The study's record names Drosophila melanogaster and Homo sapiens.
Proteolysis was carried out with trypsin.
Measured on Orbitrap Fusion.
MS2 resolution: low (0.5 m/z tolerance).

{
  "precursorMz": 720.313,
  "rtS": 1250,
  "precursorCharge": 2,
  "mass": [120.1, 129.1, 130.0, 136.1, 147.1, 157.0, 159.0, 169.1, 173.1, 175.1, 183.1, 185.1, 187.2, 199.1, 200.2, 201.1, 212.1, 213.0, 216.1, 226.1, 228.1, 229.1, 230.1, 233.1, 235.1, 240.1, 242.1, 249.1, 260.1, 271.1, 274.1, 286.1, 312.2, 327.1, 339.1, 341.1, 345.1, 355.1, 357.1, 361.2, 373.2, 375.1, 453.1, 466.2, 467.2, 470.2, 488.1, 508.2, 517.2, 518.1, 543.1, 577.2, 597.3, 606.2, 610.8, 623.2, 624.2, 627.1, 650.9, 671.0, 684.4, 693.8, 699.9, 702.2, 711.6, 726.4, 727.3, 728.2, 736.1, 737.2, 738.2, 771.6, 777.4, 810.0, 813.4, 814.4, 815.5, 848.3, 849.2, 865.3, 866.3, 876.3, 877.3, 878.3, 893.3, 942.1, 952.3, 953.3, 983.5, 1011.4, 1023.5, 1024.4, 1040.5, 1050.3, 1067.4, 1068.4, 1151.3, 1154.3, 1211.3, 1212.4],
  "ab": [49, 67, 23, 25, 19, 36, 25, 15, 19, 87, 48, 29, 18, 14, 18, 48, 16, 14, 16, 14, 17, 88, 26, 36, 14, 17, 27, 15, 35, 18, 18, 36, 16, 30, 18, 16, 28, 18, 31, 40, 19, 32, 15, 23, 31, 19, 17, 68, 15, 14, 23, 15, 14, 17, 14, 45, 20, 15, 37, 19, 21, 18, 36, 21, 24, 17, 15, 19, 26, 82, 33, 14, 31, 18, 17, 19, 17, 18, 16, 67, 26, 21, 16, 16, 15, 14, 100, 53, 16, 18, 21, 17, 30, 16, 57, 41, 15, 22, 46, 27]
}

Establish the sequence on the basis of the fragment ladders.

The neutral mass calculated from the precursor m/z 720.313 and charge 2+ is 1438.611 Da.

Stepping through the y ions from the C-terminus, beginning from water plus a proton (19.018):
y1 175.1: +156.1 = R
y2 361.2: +186.1 = W
y3 508.2: +147.0 = F
y4 623.2: +115.0 = D
y5 737.2: +114.0 = N
y6 865.3: +128.1 = K/Q
y7 952.3: +87.0 = S
y8 1067.4: +115.1 = D
y9 1154.3: +86.9 = S
y10 1211.3: +57.0 = G
Remaining mass between the last y ion and MH+: 228.3 = a mass that would fit D + L/I, or E + V, or M + P, or N + N

From the N-terminus, the b series, with one proton (1.007) as its origin:
b2 229.1: +228.1 = a mass that would fit D + L/I, or E + V, or M + P, or N + N
b3 286.1: +57.0 = G
b4 373.2: +87.1 = S
b5 488.1: +114.9 = D

Partial sequence: <228.1>GSDS(K/Q)NDFWR.

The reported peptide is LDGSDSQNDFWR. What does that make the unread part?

228.1: LD, 228.111 by calculation
Calculated mass 1438.611 Da; observed 1438.611 Da.

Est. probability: 99%
Labelled peaks: imm. F = 120.1 | y1-H2O = 157.0 | imm. W = 159.0 | y1 = 175.1 | a2 = 201.1 | b2 = 229.1 | b3 = 286.1 | a4 = 345.1 | b4-H2O = 355.1 | y2 = 361.2 | b4 = 373.2 | b5-H2O = 470.2 | b5 = 488.1 | y3 = 508.2 | y4-NH3 or y10++ = 606.2 | y4 = 623.2 | y4 iso1 = 624.2 | y5 = 737.2 | y5 iso1 = 738.2 | y6-NH3 = 848.3 | y6 = 865.3 | y6 iso1 = 866.3 | y7 = 952.3 | y7 iso1 = 953.3 | y8-NH3 = 1050.3 | y8 = 1067.4 | y8 iso1 = 1068.4 | y9 = 1154.3 | y10 = 1211.3 | y10 iso1 = 1212.4